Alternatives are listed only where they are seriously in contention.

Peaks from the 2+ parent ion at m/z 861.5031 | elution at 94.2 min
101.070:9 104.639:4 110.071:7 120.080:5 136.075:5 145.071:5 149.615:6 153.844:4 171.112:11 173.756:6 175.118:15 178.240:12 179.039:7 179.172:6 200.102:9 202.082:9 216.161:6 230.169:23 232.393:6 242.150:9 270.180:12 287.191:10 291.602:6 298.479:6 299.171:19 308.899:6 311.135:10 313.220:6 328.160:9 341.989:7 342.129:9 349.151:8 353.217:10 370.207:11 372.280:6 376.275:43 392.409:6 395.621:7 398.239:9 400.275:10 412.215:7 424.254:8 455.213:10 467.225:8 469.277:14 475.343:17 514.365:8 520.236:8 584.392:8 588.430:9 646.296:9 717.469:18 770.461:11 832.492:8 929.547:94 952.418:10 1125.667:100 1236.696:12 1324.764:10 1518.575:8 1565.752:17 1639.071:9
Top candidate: VGLQAQPVPDEIVK(tmt) - firm
Modifications: a TMT 6/10/11-plex tag on K14; Elemental formula: C75[13C]4H133N18[15N]O23; Calculated monoisotopic mass: 1720.9926 Da; Intensity explained: 60%; Precursor neutral mass: 1720.992 Da
Fragment annotation:
101.070 9 imm. Q
104.639 4 unknown
110.071 7 unknown
120.080 5 unknown
136.075 5 unknown
145.071 5 unknown
149.615 6 unknown
153.844 4 unknown
171.112 11 GL internal
173.756 6 unknown
175.118 15 unknown
178.240 12 unknown
179.039 7 unknown
179.172 6 unknown
200.102 9 QA internal
202.082 9 unknown
216.161 6 unknown
230.169 23 intact tag
232.393 6 unknown
242.150 9 LQ internal
270.180 12 b(3)
287.191 10 unknown
291.602 6 unknown
298.479 6 unknown
299.171 19 GLQ internal
308.899 6 unknown
311.135 10 unknown
313.220 6 unknown
328.160 9 QAQ internal
341.989 7 unknown
342.129 9 PDE internal
349.151 8 unknown
353.217 10 unknown
370.207 11 GLQA internal
372.280 6 unknown
376.275 43 y(1)
392.409 6 unknown
395.621 7 unknown
398.239 9 b(4)
400.275 10 unknown
412.215 7 unknown
424.254 8 unknown
455.213 10 PDEI internal
467.225 8 unknown
469.277 14 b(5)
475.343 17 y(2)
514.365 8 unknown
520.236 8 unknown
584.392 8 unknown
588.430 9 y(3)
646.296 9 unknown
717.469 18 y(4)
770.461 11 unknown
832.492 8 y(5)
929.547 94 y(6)
952.418 10 unknown
1125.667 100 y(8)
1236.696 12 y(9)-NH3
1324.764 10 y(10)
1518.575 8 unknown
1565.752 17 unknown
1639.071 9 unknown

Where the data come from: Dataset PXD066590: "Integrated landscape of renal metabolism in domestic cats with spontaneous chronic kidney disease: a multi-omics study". The sample was sourced from Felis catus. Conditions of this sample: material: kidney cortex. Protease: trypsin. Note that the instrument was Orbitrap Fusion Lumos.